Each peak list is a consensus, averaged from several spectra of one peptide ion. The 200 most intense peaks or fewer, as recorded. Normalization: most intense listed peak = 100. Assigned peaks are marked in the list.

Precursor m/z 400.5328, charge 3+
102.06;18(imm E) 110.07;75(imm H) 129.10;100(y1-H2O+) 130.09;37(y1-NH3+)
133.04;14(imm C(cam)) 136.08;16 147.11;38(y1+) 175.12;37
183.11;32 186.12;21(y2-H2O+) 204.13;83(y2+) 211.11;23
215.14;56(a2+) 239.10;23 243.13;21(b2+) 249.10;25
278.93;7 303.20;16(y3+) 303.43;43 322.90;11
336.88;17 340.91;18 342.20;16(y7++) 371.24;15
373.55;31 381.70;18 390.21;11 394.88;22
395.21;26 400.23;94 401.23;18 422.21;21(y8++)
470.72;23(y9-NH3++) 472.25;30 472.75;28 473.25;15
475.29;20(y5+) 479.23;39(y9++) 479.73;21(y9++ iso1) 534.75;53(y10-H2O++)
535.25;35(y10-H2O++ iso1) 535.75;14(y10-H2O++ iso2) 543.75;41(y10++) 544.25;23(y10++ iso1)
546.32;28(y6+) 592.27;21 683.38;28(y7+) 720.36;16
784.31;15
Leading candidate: LENC(cam)HATAVGK
Chance of being right: 99%
Competing matches: none found
Formula: C49H82N16O17S
Explained intensity: 58%
Backbone bonds with an ion: 9 of 10
Stretches of unproven order: T7-A8

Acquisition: Species of origin: Escherichia coli. Precursor fragmentation: HCD.